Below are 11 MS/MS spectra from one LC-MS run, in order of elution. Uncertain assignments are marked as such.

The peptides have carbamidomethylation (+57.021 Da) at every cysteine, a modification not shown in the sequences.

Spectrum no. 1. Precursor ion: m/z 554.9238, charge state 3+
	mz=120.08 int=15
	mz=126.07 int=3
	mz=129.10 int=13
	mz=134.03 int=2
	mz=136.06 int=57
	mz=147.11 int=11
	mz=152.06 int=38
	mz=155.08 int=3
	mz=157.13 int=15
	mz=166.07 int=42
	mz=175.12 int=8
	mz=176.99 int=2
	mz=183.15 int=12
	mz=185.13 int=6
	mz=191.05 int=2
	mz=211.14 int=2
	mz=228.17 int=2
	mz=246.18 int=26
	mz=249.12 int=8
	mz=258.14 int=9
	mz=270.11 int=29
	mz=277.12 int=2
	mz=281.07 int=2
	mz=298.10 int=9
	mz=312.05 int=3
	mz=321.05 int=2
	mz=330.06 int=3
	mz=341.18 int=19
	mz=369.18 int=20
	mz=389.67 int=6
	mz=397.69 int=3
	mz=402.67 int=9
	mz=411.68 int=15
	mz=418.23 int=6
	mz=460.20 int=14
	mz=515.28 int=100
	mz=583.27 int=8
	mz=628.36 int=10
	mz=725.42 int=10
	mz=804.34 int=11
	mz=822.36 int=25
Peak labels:
515.28 y5
270.11 int. PGD
246.18 y2
369.18 int. PGDV
157.13 a2
129.10 y1-H2O
147.11 y1
725.42 y7
628.36 y6
258.14 y5^2+
583.27 b5
418.23 y4
185.13 b2
228.17 y2-H2O
Candidates:
- ALCHTTSS(+79.97)PLPGDVK 70%
- ALCHTTS(+79.97)SPLPGDVK 20%
- ALCHTT(+79.97)SSPLPGDVK 5%
Same sequence; the site is what is uncertain.

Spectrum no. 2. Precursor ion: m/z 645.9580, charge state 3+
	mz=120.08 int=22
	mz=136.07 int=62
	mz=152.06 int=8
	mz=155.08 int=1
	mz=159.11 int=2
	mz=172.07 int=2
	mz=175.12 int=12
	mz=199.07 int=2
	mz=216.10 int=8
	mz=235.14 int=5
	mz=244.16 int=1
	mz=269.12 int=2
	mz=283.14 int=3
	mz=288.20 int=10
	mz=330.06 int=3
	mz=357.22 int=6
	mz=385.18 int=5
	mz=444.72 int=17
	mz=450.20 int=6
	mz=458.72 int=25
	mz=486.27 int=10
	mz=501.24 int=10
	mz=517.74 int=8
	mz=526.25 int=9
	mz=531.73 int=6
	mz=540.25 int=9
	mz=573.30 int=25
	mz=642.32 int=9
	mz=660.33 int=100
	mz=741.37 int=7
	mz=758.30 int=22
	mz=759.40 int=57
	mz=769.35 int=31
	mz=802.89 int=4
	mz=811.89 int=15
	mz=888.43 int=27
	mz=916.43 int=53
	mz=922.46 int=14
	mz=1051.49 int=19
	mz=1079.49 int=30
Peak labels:
660.33 y6-H3PO4
136.07 immonium Y
759.40 y7-H3PO4
916.43 b8
769.35 b7
1079.49 b9
888.43 a8
573.30 y5-H3PO4
458.72 b8^2+
120.08 immonium F
758.30 y6
1051.49 a9
811.89 y14-H3PO4^2+
922.46 y8-H3PO4
175.12 y1
486.27 y4-H3PO4
288.20 y2
501.24 b4
540.25 b9^2+
216.10 b2
357.22 y3-H3PO4
531.73 b9-NH3^2+
450.20 b8-NH3^2+
385.18 b7^2+
199.07 b2-NH3
269.12 int. PGN
172.07 int. GN
155.08 int. PG
Candidates:
- SQERPGNFYVSSES(+79.97)IR 90%
- SQERPGNFYVSS(+79.97)ESIR 5%
Same sequence; the site is what is uncertain.
PTMs: phosphorylation on S14
Precursor mass error: -0.1 ppm
Residues whose order the peaks leave open: S1-Q2, E3-R4, P5-N7, S11-S14

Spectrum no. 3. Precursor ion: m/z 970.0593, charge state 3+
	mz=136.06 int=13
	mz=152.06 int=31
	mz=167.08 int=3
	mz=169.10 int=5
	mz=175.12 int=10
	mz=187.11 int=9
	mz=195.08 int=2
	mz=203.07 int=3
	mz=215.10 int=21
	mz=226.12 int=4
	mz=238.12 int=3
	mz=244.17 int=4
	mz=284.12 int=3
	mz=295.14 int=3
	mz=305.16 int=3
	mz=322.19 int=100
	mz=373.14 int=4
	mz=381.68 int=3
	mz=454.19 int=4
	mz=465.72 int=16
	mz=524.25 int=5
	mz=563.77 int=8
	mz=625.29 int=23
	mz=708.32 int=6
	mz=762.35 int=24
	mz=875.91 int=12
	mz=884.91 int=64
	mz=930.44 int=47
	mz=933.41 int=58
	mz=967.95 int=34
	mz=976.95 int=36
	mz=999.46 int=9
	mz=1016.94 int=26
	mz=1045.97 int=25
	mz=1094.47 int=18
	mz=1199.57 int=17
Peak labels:
322.19 y2
884.91 y16-H3PO4^2+
930.44 y8
1016.94 y18-H3PO4^2+
762.35 y6
625.29 y5
215.10 b2
1199.57 y11-H3PO4
465.72 y8^2+
175.12 y1
999.46 y9-H3PO4
187.11 a2
169.10 int. PA
524.25 y4
226.12 int. PQ
381.68 y6^2+
203.07 int. DS
284.12 b3-H2O
305.16 y2-NH3
Candidates:
- VDSSTNSSPS(+79.97)PQQSESLS(+79.97)PAHTSDFR 35%
- VDSSTNSS(+79.97)PSPQQSESLS(+79.97)PAHTSDFR 25%
- VDS(+79.97)STNSSPSPQQSESLS(+79.97)PAHTSDFR 5%
- VDSS(+79.97)TNSSPSPQQSESLS(+79.97)PAHTSDFR 5%
- something unlisted 30%
Same sequence; the site is what is uncertain.

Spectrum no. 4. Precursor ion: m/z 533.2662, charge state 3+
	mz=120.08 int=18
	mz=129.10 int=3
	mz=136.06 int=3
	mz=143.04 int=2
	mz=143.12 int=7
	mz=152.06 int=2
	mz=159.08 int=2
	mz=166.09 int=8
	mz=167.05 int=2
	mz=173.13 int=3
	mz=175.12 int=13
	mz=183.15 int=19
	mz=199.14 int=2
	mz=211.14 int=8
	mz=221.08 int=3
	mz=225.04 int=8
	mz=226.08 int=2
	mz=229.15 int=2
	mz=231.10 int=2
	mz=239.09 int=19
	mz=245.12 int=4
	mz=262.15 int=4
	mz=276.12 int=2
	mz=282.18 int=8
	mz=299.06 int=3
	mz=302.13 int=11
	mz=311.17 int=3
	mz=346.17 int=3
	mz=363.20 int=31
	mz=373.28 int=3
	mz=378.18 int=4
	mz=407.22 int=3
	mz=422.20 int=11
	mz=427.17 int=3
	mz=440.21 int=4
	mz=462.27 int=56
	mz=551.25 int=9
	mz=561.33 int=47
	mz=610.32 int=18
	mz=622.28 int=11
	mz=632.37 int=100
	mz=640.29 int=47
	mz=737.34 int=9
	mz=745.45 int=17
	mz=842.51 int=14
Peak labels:
632.37 y6
462.27 y4
561.33 y5
363.20 y3
183.15 int. PI-CO
745.45 y7
842.51 y8
175.12 y1
211.14 int. PI
282.18 int. API
245.12 y2-NH3
262.15 y2
346.17 y3-NH3
199.14 int. VV
Candidates:
- SSTVT(+79.97)EAPIAVVTSR 65%
- S(+79.97)STVTEAPIAVVTSR 15%
- SS(+79.97)TVTEAPIAVVTSR 10%
- SST(+79.97)VTEAPIAVVTSR 10%
Same sequence; the site is what is uncertain.

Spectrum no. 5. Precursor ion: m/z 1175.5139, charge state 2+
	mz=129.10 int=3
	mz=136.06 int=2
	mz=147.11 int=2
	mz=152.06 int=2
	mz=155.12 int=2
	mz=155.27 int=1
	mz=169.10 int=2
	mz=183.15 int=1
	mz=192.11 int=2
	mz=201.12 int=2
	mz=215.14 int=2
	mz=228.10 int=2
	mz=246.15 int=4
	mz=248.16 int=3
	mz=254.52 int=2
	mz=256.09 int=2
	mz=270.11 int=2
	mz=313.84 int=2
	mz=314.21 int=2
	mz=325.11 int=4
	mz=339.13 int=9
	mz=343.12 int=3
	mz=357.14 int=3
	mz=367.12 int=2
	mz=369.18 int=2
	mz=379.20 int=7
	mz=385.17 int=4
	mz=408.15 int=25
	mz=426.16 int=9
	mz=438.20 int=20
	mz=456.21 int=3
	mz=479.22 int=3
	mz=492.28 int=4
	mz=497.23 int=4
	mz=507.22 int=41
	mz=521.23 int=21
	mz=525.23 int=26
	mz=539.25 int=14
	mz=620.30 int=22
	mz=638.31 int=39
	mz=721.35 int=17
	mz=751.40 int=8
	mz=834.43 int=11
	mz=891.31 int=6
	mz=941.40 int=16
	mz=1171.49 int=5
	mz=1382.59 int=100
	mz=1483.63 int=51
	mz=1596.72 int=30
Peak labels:
1382.59 y12
1483.63 y13
1596.72 y14
941.40 y8
379.20 y3
1171.49 y10
492.28 y4
385.17 b4-H3PO4
456.21 b5-H3PO4
129.10 y1-H2O
248.16 y2
201.12 b2
314.21 int. TVL
147.11 y1
215.14 int. LT
Candidates:
- LSS(+79.97)DATVLTPNTESSCDLMTK 60%
- LSSDAT(+79.97)VLTPNTESSCDLMTK 35%
- LS(+79.97)SDATVLTPNTESSCDLMTK 5%
Same sequence; the site is what is uncertain.

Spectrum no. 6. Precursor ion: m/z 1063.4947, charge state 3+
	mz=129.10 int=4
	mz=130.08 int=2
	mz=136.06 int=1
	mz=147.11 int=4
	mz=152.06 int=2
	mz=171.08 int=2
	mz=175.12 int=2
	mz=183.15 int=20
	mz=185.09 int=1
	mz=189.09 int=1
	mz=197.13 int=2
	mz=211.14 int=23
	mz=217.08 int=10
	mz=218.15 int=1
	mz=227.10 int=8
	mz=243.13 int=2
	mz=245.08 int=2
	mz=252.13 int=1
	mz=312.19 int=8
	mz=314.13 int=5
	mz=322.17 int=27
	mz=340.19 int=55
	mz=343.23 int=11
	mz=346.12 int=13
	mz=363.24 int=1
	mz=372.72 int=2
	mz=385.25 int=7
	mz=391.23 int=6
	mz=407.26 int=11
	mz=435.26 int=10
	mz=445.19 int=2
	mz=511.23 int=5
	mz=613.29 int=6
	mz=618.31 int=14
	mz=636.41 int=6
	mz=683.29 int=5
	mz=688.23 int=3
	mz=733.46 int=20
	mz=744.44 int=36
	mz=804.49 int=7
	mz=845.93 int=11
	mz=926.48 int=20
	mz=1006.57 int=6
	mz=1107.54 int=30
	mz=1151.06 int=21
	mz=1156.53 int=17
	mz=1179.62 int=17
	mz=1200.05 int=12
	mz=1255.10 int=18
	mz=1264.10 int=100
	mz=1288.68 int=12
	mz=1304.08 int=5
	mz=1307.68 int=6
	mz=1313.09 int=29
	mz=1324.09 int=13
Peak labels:
1264.10 y25-H3PO4^2+
340.19 int. PLE
1107.54 y22-H3PO4^2+
1313.09 y25^2+
322.17 b3
211.14 int. LP
1151.06 y23-H3PO4^2+
183.15 int. LP-CO
1156.53 y22^2+
618.31 y6
1200.05 y23^2+
407.26 a4
435.26 b4
217.08 int. ES
227.10 int. EP
314.13 int. PES
683.29 y12^2+
1304.08 y25-H2O^2+
129.10 y1-H2O
147.11 y1
197.13 a2
243.13 int. LE
130.08 y1-NH3
185.09 int. SP
189.09 int. ES-CO
218.15 y2
Candidates:
- (-17.03)-QLPLEPESPSGQVGPRPAPPQEES(+79.97)PSSEAK 90%
PTMs: cyclisation to pyroglutamate on the N-terminus and phosphorylation on S24
Precursor mass error: -2.8 ppm
Residues whose order the peaks leave open: Q1-P3, P6-E7, P9-A18, P19-S24, P25-E28

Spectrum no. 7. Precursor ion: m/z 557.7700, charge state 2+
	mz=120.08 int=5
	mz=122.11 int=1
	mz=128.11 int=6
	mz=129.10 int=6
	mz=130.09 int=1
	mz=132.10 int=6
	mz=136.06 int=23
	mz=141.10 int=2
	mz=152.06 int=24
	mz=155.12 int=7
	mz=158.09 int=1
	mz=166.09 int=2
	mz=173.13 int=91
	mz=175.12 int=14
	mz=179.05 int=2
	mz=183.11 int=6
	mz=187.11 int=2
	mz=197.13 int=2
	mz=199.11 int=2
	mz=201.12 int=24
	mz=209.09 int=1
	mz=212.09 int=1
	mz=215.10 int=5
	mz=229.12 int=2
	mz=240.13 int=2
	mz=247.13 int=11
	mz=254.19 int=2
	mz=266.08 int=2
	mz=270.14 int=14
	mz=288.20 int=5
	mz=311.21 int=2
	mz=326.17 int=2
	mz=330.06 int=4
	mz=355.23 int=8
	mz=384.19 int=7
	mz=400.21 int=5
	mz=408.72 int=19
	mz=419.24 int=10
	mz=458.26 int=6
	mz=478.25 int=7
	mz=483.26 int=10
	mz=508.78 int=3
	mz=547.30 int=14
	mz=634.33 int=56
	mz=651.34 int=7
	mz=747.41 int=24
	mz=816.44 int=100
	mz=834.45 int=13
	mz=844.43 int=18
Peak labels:
816.44 y7-H3PO4
173.13 a2
634.33 y5
747.41 y6
201.12 b2
408.72 y7-H3PO4^2+
547.30 y4
270.14 b3-H3PO4
175.12 y1
419.24 y3
183.11 b2-H2O
458.26 y8-H3PO4^2+
288.20 y2
508.78 precursor-H3PO4^2+
158.09 y1-NH3
Candidates:
- TVS(+79.97)LSQMLR 99%
PTMs: phosphorylation on S3
Precursor mass error: +0.1 ppm
Residues whose order the peaks leave open: T1-V2

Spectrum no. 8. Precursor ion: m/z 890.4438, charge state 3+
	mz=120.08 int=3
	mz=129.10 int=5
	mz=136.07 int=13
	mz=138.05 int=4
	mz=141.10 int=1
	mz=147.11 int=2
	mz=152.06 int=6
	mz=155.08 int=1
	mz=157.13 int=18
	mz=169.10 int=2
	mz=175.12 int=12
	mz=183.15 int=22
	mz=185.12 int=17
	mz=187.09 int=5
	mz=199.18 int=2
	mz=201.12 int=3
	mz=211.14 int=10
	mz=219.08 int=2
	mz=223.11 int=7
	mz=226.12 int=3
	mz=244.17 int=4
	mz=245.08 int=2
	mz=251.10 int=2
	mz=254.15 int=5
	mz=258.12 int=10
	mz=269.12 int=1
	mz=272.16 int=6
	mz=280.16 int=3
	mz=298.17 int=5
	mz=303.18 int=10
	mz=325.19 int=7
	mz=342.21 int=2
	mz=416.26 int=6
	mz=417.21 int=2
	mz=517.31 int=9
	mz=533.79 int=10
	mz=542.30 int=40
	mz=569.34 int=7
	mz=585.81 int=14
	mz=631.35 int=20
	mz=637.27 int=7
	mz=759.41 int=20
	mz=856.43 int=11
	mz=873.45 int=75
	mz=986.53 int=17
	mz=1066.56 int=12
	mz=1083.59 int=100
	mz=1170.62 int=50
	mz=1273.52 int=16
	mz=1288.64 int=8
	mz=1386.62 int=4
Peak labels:
1083.59 y9
873.45 y7
1170.62 y10
542.30 y9^2+
183.15 int. PI-CO
759.41 y6
631.35 y5
157.13 a2
986.53 y8
1273.52 b11
585.81 y10^2+
175.12 y1
1066.56 y9-NH3
856.43 y7-NH3
303.18 y2
211.14 int. PI
533.79 y9-NH3^2+
517.31 y4
1288.64 b12-H3PO4
637.27 b11^2+
325.19 int. PIN
223.11 int. SY-CO
416.26 y3
272.16 b3
298.17 int. LSP
254.15 b3-H2O
244.17 a3
1386.62 b12
280.16 int. LSP-H2O
201.12 int. LS
417.21 b4-H2O
251.10 int. SY
245.08 int. ED
Candidates:
- ALSYAS(+79.97)LDKEDLLSPINQNTLQR 90%
- ALS(+79.97)YASLDKEDLLSPINQNTLQR 5%
Same sequence; the site is what is uncertain.
PTMs: phosphorylation on S6
Precursor mass error: -0.5 ppm
Residues whose order the peaks leave open: A1-S3, Y4-D11

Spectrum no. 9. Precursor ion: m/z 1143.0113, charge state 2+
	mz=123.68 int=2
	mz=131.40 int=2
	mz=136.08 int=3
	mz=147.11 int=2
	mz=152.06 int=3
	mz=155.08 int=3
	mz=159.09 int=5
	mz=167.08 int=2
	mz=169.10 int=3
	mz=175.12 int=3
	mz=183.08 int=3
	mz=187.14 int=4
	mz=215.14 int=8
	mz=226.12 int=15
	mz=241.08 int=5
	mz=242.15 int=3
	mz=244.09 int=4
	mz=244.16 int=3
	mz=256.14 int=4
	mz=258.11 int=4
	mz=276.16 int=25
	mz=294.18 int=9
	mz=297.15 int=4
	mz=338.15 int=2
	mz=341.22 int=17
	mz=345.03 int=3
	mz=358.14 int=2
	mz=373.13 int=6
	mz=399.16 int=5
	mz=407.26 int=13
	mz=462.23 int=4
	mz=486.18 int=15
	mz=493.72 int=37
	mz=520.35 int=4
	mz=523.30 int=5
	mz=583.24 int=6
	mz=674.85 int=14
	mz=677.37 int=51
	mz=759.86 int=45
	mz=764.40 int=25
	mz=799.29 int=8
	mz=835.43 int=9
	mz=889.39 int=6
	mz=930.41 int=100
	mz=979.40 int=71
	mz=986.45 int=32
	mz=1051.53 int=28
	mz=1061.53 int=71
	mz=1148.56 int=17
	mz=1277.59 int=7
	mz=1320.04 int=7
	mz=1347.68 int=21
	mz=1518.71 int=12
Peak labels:
930.41 y18-H3PO4^2+
979.40 y18^2+
1061.53 y11
677.37 y7
764.40 y8
1148.56 y12
407.26 b4-H2O
835.43 y9
215.14 b2
1277.59 y13
399.16 int. PWD
523.30 y5
159.09 immonium W
187.14 a2
155.08 int. PG
175.12 y1
Candidates:
- TLLPWDS(+79.97)DESPEASPGPPGPR 98%
PTMs: phosphorylation on S7
Precursor mass error: +1.4 ppm
Residues whose order the peaks leave open: T1-L2, P4-D8, P11-E12, P15-G16, P17-P20

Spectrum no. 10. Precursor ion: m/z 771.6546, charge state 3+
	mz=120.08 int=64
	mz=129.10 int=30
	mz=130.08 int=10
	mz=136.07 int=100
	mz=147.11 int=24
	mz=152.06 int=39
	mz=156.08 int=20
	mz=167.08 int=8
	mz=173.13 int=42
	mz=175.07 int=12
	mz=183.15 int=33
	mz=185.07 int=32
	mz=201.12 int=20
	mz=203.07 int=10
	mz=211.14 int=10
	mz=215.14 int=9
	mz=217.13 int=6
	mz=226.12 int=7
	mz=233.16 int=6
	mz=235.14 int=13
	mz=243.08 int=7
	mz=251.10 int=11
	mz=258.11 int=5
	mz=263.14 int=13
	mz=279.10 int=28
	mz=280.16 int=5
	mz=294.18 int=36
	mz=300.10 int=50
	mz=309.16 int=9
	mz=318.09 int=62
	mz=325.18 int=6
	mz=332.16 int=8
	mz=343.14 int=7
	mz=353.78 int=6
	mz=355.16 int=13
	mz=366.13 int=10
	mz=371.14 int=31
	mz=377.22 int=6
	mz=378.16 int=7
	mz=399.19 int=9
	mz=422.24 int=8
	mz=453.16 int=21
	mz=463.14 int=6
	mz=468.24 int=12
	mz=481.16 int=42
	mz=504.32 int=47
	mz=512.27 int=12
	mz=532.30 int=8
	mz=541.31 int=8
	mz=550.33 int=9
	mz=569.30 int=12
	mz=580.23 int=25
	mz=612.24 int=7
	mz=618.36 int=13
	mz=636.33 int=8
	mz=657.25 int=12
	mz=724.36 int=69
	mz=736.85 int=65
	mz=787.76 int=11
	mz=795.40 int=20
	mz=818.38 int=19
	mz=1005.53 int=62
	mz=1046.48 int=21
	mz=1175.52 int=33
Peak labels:
736.85 y13-H3PO4^2+
120.08 immonium F
318.09 b3
504.32 y4
481.16 b4
294.18 y2
1175.52 y10-H3PO4
129.10 y1-H2O
580.23 b5
147.11 y1
453.16 a4
1046.48 y9-H3PO4
818.38 y14-H3PO4^2+
618.36 y5
175.07 a2
366.13 int. SDY
130.08 y1-NH3
203.07 b2
325.18 int. NPI
Candidates:
- DSDYVYPSLES(+79.97)DEDNPIFK 90%
- DSDYVYPS(+79.97)LESDEDNPIFK 5%
Same sequence; the site is what is uncertain.
PTMs: phosphorylation on S11
Precursor mass error: +0.4 ppm
Residues whose order the peaks leave open: D1-S2, Y6-D14, P16-I17

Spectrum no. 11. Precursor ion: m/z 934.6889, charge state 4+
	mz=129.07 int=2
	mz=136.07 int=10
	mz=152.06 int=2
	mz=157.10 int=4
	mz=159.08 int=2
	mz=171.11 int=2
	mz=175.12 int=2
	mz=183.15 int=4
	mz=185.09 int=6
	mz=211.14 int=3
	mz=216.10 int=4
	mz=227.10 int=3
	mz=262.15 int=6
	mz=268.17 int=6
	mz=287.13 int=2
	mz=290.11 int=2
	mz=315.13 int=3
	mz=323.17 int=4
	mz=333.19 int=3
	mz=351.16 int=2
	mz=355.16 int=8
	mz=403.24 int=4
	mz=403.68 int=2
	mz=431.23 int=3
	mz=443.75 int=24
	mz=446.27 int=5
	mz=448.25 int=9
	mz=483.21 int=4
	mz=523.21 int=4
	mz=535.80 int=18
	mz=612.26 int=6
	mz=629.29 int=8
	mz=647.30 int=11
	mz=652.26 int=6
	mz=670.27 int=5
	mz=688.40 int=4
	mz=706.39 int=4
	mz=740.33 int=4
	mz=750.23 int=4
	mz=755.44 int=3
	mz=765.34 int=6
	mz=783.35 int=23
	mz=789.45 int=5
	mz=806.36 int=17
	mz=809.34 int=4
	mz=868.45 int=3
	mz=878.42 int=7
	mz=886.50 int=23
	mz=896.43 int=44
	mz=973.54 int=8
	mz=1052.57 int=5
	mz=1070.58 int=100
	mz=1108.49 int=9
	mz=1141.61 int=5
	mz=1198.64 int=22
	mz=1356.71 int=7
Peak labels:
1070.58 y10
896.43 b9-H3PO4
443.75 y8^2+
886.50 y8
783.35 b8-H3PO4
1198.64 y12
535.80 y10^2+
647.30 int. PLGYSE
136.07 immonium Y
973.54 y9
355.16 int. PEQ
1356.71 y14
185.09 int. PS
612.26 int. PEQQE
268.17 int. PLG
262.15 y2
446.27 y4
789.45 y7
1052.57 y10-H2O
670.27 b7-H3PO4
1141.61 y11
688.40 y6
750.23 b7-H2O
216.10 int. GAS
183.15 int. LP-CO
157.10 int. PS-CO
431.23 int. PLGY
333.19 y3
315.13 int. QEG
227.10 int. EP
211.14 int. LP
159.08 a2
175.12 y1
129.07 int. GA
287.13 int. GASA
171.11 int. LG
Candidates:
- EGS(+79.97)LGDELLPLGYSEPEQQEGASAGAPSPTLELASR 85%
- something unlisted 15%
PTMs: phosphorylation on S3
Precursor mass error: +1.7 ppm
Residues whose order the peaks leave open: E1-A22, S23-A24, L31-E32

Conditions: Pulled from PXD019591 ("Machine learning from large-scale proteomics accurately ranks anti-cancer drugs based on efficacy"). Sampled organism(s): Homo sapiens. Sample details: material: cancer cell line. Proteins were proteolysed with trypsin. The mass spectrometer used for acquisition was Q Exactive Plus.